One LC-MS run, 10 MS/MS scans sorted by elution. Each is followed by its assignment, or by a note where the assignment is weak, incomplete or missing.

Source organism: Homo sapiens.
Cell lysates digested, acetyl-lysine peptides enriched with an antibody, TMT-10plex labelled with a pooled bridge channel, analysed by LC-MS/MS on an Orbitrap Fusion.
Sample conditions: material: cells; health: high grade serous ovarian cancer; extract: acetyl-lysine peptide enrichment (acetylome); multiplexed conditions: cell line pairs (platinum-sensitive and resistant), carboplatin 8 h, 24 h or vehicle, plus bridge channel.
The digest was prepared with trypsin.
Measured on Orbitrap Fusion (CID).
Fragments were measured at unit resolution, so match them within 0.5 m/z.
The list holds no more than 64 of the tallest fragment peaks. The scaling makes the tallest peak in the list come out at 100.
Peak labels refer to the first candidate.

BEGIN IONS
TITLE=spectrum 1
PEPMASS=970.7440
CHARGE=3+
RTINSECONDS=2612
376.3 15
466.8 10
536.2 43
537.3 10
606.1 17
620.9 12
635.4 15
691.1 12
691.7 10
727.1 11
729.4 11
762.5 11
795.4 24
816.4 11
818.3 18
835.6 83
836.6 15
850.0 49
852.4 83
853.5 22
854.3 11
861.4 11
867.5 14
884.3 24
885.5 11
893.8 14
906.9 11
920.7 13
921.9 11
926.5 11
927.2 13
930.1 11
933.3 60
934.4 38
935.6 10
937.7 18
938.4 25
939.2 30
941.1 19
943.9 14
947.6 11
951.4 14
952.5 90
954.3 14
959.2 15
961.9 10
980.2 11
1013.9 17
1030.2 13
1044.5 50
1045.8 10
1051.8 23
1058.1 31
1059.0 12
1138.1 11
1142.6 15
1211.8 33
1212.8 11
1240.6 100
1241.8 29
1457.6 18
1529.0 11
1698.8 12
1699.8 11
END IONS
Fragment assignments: 1240.6 is b8 | 835.6 is y12^2 | 852.4 is y5 | 933.3 is y14^2 | 1044.5 is b6 | 850.0 is b12^2 | 536.2 is y2 | 1211.8 is y8 | 1058.1 is b16^2 | 1241.8 is b8 M+1 | 884.3 is b5 | 795.4 is y4 | 853.5 is y5 M+1 | 1457.6 is b10 | 1013.9 is y15^2 | 635.4 is y3 | 376.3 is y1 | 1698.8 is b12 | 1138.1 is b17^2 | 885.5 is b5 M+1 | 930.1 is b13^2 | 1212.8 is y8 M+1 | 1699.8 is b12 M+1 | 729.4 is b10^2 or y16^3 | 727.1 is y10^2 | 537.3 is y2 M+1
Rank 1: [+229.1629]-SC[+57.0215]C[+57.0215]SC[+57.0215]C[+57.0215]PVGC[+57.0215]AK[+42.0106]C[+57.0215]AQGC[+57.0215]VC[+57.0215]K[+229.1629] via the M+1 peak
Conf.: 99%
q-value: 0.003; Protein's organism: Homo sapiens

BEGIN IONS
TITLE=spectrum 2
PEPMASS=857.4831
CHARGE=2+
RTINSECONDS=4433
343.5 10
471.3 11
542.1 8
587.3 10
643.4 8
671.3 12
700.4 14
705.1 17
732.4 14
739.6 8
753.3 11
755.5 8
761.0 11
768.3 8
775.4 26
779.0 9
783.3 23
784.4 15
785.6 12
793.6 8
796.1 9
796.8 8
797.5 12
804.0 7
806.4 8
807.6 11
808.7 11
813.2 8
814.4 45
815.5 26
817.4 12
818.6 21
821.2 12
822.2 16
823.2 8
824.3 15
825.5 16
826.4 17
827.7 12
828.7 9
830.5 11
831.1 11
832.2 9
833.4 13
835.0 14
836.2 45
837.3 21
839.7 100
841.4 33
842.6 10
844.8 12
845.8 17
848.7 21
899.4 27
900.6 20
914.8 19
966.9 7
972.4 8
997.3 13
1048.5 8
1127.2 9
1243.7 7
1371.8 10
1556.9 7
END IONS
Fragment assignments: 814.4 is y6 | 899.4 is b6 | 815.5 is y6 M+1 | 700.4 is y5 | 671.3 is b4 | 471.3 is b2 | 343.5 is b1 | 587.3 is y4 | 542.1 is b3 | 643.4 is a4
Rank 1: [+229.1629]-LQAEIDNIK[+42.0106]NQR via the M+1 peak
Conf.: 65%
Close rivals: [+229.1629]-LQAEIDN[+0.9840]IK[+42.0106]NQR (prob. 10%)

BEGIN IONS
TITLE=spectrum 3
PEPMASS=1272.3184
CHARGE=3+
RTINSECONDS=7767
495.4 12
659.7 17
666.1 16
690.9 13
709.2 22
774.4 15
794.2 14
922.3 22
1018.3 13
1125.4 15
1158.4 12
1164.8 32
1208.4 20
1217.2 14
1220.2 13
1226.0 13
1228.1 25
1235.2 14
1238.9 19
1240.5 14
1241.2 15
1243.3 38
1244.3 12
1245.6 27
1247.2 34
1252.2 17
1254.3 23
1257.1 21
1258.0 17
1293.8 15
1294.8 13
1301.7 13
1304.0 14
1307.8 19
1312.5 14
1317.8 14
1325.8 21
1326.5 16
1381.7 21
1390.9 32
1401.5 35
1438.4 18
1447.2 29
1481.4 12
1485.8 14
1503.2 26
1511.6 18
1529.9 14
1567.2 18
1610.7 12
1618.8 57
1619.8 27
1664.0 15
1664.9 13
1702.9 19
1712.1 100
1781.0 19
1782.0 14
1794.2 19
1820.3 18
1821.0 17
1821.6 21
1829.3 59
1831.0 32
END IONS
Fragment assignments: 1618.8 is y30^2 | 1164.8 is b7 | 1447.2 is y27^2 | 709.2 is y13^2 | 1325.8 is y25^2 | 1781.0 is b13 | 659.7 is y12^2 | 1664.0 is b12-18 | 1293.8 is b8 | 1240.5 is b20-18^2 | 1782.0 is b13 M+1 | 1317.8 is y12 | 1294.8 is b8 M+1 | 495.4 is y8^2
Rank 1: [+229.1629]-YWSQQIEESTTVVTTQSAEVGAAETTLTELRR via the M+1 peak
Conf.: 70%

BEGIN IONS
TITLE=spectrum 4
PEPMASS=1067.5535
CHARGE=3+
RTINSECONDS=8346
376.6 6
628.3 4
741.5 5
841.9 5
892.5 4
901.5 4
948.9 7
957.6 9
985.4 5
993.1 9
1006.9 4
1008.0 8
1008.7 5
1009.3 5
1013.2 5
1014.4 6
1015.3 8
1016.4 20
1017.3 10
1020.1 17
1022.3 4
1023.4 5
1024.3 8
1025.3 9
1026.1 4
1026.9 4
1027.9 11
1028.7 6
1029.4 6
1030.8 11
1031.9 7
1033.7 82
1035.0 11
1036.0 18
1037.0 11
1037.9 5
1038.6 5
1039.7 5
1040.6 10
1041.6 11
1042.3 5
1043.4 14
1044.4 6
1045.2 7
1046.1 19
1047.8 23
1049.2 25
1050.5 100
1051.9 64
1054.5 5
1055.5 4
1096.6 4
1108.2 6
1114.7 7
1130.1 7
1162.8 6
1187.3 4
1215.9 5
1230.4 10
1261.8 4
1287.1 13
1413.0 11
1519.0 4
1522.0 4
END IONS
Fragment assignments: 1043.4 is b17^2 | 1114.7 is y7 | 1014.4 is b7 | 741.5 is y4 | 985.4 is y6 | 901.5 is b6 | 1096.6 is y7-18 | 892.5 is b14^2 | 628.3 is y3
Rank 1: [+229.1629]-SVEGWILFVTGVHEEATEEDIHDK[+229.1629] via the M+2 peak
Conf.: 85%
Protein's organism: Homo sapiens

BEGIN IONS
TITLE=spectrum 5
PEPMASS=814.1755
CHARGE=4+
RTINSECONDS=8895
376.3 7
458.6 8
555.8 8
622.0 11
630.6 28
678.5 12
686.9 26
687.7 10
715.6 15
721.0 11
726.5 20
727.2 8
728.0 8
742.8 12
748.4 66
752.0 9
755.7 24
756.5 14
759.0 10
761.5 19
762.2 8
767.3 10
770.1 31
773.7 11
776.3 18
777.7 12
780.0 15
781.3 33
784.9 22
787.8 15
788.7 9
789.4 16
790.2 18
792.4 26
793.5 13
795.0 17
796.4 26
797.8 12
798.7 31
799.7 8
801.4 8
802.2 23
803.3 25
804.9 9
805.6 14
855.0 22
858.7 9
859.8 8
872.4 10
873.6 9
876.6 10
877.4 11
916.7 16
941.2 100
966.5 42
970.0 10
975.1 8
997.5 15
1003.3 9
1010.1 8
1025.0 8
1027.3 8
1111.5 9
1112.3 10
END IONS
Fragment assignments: 941.2 is y15^2 | 916.7 is y7 or b6 | 787.8 is y6 | 872.4 is b13^2 | 876.6 is y14^2 | 788.7 is y6 M+1
Rank 1: [+229.1629]-ELTTEIDNNIEQISSYK[+42.0106]SEITELRR via the M+1 peak
Conf.: 70%

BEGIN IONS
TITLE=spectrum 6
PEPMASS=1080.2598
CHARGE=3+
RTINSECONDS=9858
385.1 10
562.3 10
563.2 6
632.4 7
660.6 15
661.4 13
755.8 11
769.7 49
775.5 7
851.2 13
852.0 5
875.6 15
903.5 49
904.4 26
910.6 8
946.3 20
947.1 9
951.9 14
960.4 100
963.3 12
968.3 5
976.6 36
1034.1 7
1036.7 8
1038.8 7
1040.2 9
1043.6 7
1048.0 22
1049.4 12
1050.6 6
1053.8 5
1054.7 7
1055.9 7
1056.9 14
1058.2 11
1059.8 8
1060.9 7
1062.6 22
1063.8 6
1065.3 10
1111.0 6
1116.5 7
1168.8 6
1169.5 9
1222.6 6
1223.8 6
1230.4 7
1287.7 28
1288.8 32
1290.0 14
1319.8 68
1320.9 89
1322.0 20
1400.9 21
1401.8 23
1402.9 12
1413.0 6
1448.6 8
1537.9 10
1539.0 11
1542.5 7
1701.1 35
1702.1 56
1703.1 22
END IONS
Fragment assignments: 960.4 is b16^2 | 1319.8 is y11 | 1702.1 is y15 | 769.7 is b12^2 | 903.5 is b6 | 976.6 is y17^2 | 1287.7 is b10 | 904.4 is b6 M+1 | 1401.8 is b11 M+1 | 1703.1 is y15 M+1 | 1400.9 is b11 | 660.6 is y11^2 | 1290.0 is y23^2 or b22^2 | 661.4 is y5 or b4 | 1539.0 is b12 M+1 | 1537.9 is b12 | 562.3 is b3 | 1448.6 is y26^2 | 775.5 is b5 | 1038.8 is y8 | 1034.1 is y18^2 | 1222.6 is y10 | 1168.8 is y21^2 | 1413.0 is y25^2
Rank 1: [+229.1629]-NAFVNQPTADLHPN[+0.9840]GLPPSYTIILLFR
Conf.: 65%
Close rivals: [+229.1629]-NAFVNQPTADLHPNGLPPSYTIILLFR via the M+1 peak (prob. 5%)

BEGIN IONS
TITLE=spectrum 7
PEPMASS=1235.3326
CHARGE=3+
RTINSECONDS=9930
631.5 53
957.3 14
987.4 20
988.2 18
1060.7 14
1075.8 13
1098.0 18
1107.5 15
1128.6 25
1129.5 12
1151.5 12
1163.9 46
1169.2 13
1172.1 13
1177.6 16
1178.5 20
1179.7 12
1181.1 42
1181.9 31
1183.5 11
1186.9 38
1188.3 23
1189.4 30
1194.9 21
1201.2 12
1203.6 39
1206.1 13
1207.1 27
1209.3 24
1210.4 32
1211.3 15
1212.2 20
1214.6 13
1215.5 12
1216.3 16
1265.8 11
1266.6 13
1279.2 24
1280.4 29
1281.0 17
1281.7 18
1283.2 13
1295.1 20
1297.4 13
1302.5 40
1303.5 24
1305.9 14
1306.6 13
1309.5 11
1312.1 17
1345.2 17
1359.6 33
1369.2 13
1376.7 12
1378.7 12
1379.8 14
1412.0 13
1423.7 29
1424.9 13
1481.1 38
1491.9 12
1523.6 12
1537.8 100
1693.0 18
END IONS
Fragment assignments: 1537.8 is b25^2 | 631.5 is y4 | 1163.9 is b19^2 | 1302.5 is b21^2 | 1481.1 is b24^2 | 1359.6 is b22^2 | 1423.7 is b23^2 | 987.4 is y7 | 1107.5 is y18^2 or b18^2 | 957.3 is b15^2 | 1172.1 is y19^2 | 1151.5 is b8 | 1491.9 is y11 or b11 | 1378.7 is y10 | 1265.8 is b9
Rank 1: [+229.1629]-RVYGSFLVNPESGYN[+0.9840]VSLLYDLENLPASK[+229.1629]
Conf.: 40%
Close rivals: [+229.1629]-RVYGSFLVN[+0.9840]PESGYNVSLLYDLENLPASK[+229.1629] (prob. 25%)

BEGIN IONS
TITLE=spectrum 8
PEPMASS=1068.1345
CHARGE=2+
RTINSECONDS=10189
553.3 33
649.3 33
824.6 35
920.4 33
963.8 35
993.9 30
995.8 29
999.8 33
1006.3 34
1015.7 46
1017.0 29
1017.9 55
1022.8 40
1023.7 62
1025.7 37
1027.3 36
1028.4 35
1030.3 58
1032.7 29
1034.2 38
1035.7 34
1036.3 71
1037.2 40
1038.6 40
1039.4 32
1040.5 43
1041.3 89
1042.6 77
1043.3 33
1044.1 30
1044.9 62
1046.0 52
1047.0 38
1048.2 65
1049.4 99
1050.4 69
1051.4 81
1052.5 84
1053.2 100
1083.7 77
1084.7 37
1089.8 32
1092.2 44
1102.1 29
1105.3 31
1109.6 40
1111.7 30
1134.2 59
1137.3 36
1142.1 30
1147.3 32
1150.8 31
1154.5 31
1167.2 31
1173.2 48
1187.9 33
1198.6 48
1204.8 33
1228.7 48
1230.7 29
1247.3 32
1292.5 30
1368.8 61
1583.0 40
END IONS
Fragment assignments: 1083.7 is y7 | 1368.8 is y10 | 1198.6 is y8 | 1583.0 is y12 | 1084.7 is y7 M+1 | 824.6 is b6 | 649.3 is y3 | 553.3 is b3 | 920.4 is y6
Rank 1: [+229.1629]-PLLTLGLDYTGISWK[+229.1629]
Conf.: 70%

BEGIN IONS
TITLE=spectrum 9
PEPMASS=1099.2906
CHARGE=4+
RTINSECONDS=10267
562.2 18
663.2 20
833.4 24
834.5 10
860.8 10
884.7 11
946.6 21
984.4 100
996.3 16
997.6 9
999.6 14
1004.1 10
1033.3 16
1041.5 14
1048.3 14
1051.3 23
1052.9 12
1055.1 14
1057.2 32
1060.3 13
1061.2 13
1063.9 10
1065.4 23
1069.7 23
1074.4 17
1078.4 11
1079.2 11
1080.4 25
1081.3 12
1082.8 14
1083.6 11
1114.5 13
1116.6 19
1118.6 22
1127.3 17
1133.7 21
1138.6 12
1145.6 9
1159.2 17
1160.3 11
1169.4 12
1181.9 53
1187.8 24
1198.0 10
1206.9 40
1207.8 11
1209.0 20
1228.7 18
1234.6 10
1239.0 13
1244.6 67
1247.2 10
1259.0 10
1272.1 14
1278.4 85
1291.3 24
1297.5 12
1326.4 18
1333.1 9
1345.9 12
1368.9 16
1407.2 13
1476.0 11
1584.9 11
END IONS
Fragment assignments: 1181.9 is b18^2 | 833.4 is y8 | 663.2 is y6 | 562.2 is y5 | 1326.4 is b21^2 | 996.3 is y9
Rank 1: [+229.1629]-C[+57.0215]PHPLTFDVNNPLHLDYVM[+15.9949]AAANLFAQTYGLTGSQDR via the M+2 peak
Conf.: 25%
Close rivals: [+229.1629]-C[+57.0215]PHPLTFDVN[+0.9840]NPLHLDYVM[+15.9949]AAANLFAQTYGLTGSQDR via the M+1 peak (prob. 25%); [+229.1629]-C[+57.0215]PHPLTFDVNN[+0.9840]PLHLDYVM[+15.9949]AAANLFAQTYGLTGSQDR via the M+1 peak (prob. 20%)

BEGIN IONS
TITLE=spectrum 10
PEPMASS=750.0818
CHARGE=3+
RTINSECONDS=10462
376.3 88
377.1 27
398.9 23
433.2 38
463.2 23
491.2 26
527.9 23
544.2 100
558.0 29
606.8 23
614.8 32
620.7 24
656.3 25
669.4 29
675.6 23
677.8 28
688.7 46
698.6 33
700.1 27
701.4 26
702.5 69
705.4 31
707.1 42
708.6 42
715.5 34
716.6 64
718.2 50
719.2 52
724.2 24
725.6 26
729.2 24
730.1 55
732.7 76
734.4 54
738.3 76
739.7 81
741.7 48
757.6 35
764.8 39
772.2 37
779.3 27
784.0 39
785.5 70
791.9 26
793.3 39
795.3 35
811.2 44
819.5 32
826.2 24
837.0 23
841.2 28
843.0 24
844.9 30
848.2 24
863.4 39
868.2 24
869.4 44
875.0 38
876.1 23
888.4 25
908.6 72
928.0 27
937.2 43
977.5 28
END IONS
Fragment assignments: none made
Rank 1: unassigned